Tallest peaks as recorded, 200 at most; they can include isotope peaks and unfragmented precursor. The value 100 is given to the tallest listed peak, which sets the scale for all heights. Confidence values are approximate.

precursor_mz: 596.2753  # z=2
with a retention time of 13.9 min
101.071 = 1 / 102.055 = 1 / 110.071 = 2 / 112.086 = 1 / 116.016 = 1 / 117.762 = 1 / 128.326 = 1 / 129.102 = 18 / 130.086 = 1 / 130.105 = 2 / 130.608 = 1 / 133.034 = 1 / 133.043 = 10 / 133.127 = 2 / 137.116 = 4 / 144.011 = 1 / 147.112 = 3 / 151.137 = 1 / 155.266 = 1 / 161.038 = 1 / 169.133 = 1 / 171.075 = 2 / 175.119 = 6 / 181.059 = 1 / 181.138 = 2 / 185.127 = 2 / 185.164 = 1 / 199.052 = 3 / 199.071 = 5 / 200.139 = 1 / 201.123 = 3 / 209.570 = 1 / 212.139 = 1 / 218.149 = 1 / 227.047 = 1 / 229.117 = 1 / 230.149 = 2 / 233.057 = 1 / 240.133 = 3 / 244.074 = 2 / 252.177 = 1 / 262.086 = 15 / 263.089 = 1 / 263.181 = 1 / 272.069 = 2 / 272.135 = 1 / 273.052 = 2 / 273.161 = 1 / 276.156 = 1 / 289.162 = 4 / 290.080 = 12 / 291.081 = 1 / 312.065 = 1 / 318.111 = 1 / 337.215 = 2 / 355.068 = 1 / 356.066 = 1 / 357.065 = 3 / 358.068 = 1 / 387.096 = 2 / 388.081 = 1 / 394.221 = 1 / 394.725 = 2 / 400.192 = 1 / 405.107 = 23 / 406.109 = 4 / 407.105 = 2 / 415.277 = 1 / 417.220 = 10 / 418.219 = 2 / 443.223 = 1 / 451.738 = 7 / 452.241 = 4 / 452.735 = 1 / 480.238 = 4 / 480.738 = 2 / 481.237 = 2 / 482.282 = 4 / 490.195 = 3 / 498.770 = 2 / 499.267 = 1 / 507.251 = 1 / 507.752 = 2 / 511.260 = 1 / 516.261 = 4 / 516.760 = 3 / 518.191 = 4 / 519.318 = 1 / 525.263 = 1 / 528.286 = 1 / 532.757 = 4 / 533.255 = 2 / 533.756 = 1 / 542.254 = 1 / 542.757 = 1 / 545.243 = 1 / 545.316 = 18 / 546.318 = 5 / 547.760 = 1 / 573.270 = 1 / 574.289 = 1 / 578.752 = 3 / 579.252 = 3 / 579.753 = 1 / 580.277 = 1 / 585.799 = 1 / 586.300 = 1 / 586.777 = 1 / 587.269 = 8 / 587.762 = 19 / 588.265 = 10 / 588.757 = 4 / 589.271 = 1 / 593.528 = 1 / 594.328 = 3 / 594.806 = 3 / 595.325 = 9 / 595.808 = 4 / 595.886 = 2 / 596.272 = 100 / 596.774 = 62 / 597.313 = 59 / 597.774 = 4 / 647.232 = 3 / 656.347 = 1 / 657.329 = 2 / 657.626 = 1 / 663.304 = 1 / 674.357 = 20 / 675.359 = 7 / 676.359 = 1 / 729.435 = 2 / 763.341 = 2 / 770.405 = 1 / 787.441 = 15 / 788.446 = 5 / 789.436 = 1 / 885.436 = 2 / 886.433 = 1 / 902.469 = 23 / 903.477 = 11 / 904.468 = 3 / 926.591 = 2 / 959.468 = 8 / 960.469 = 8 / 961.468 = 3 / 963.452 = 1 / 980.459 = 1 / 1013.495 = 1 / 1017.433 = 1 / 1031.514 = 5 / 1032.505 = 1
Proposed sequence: C(+57.02)EDLEKQNR (99%)
Formula: C46H78N16O19S | Bonds covered: 8 of 8 | Protein match: Nucleoprotein TPR (TPR, P12270) | Location: 1149-1157 | Organism: Homo sapiens | Observed mass: 1190.536 Da | Residues whose order the peaks leave open: none
Identified fragments: imm. Q = 101.07 | imm. E = 102.06 | imm. R-17 = 112.09 | a1 = 133.04 | y1 = 175.12 | int. DL-28 = 201.12 | int. DL = 229.12 | a2 = 262.09 | a2+i = 263.09 | b2-18 = 272.07 | y2-17 = 272.14 | y4^2 = 273.16 | y2 = 289.16 | b2 = 290.08 | b2+i = 291.08 | b3-18 = 387.10 | y6^2 = 394.22 | y3-17 = 400.19 | b3 = 405.11 | b3+i = 406.11 | y3 = 417.22 | y7-17^2 = 443.22 | y7^2 = 451.74 | y7^2+i = 452.24 | a4 = 490.20 | y8-18^2 = 507.25 | y8^2 = 516.26 | y8^2+i = 516.76 | b4 = 518.19 | y4-17 = 528.29 | y4 = 545.32 | y4+i = 546.32 | p-18^2 = 587.27 | p-17^2 = 587.76 | p-17^2+i = 588.27 | p^2 = 596.27 | p^2+i = 596.77 | b5 = 647.23 | y5-18 = 656.35 | y5-17 = 657.33 | y5 = 674.36 | y5+i = 675.36 | y5+2i = 676.36 | y6 = 787.44 | y6+i = 788.45 | y7-17 = 885.44 | y7-17+i = 886.43 | y7 = 902.47 | y7+i = 903.48 | y8-18 = 1013.50 | b8 = 1017.43 | y8 = 1031.51

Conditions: The biological source of the sample is Homo sapiens. Recorded for this sample: extract: whole proteome; method: triplex SILAC (light/medium/heavy), basic reversed-phase fractionation, Q Exactive; silac mix: light DMSO, medium lenalidomide 1 uM, heavy lenalidomide 10 uM; fraction: 02. Digestion of the proteins employed trypsin. Which fragmentation method? HCD.